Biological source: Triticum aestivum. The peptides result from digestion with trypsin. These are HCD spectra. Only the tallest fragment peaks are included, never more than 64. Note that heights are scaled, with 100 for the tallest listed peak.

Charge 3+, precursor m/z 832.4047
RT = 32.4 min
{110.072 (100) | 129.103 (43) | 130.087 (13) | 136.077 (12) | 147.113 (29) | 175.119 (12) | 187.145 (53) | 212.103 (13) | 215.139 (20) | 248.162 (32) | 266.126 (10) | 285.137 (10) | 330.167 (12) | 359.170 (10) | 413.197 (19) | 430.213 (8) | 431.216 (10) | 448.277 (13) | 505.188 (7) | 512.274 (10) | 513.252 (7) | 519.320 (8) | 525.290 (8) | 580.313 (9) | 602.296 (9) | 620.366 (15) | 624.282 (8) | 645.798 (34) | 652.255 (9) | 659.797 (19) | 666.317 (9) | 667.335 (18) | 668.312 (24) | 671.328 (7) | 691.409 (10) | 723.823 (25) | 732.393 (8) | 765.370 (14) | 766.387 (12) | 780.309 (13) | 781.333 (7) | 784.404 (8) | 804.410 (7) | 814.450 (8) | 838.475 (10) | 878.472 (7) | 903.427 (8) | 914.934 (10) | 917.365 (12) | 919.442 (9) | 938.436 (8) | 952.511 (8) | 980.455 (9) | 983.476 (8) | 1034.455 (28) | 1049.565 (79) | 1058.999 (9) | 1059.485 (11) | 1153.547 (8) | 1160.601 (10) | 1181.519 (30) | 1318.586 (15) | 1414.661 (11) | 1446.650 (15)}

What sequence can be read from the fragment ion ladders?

Precursor m/z = 832.4047, charge = 3+, neutral mass = 2494.192 Da.

y series from the C-terminal end, starting value H2O + H+ (19.018):
y1 147.113: +128.095 = K
y2 248.162: +101.049 = T
y4 448.277: +200.115 = a gap consistent with L/I + S, or T + V
y5 519.320: +71.043 = A
y6 620.366: +101.046 = T
y7 691.409: +71.043 = A
y8 838.475: +147.066 = F
y9 952.511: +114.036 = N
y10 1049.565: +97.054 = P
Mass difference, last y ion to MH+: 1445.63 = an unread stretch

Series: b; read from: N-terminus; start: a proton (1.007):
b2 215.139: +214.132 = a gap consistent with L/I + T
b3 330.167: +115.028 = D
b4 431.216: +101.049 = T
b6 667.335: +236.119 = a gap consistent with H + V
b7 804.410: +137.075 = H
b8 919.442: +115.032 = D
b9 1034.455: +115.013 = D
b10 1181.519: +147.064 = F
b11 1318.586: +137.067 = H
b12 1446.650: +128.064 = Q

Together the steps give <214.132>DT<236.119>HDDFHQPNFATA<200.115>TK, with each open stretch written as its mass.

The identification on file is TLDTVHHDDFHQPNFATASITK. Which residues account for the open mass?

214.132 Da is TL, whose residues add up to 214.132.
236.119 Da is VH, whose residues add up to 236.127.
200.115 Da is SI, whose residues add up to 200.116.
Calculated mass 2494.188 Da; observed 2494.192 Da.

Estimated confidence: 99%
Explained peaks:
  147.113 y1 +K
  248.162 y2 +T
  448.277 y4 +SI
  519.320 y5 +A
  620.366 y6 +T
  691.409 y7 +A
  838.475 y8 +F
  952.511 y9 +N
  1049.565 y10 +P
  525.290 y10++
  914.934 y16++
  983.476 y17++ +H
  215.139 b2 +TL
  330.167 b3 +D
  431.216 b4 +T
  667.335 b6 +VH
  804.410 b7 +H
  919.442 b8 +D
  1034.455 b9 +D
  1181.519 b10 +F
  1318.586 b11 +H
  659.797 b11++
  1446.650 b12 +Q
  723.823 b12++
  938.436 b16++
  129.103 y1-H2O
  130.087 y1-NH3
  1160.601 y11-NH3
  580.313 y11-H2O++
  413.197 b4-H2O
  512.274 b5-H2O
  1059.485 b19-NH3++
  187.145 a2
  212.103 PN internal
  266.126 HQ internal
  285.137 FH internal
  359.170 PNF internal
  430.213 PNFA internal
  602.296 PNFATA internal
  110.072 Imm-H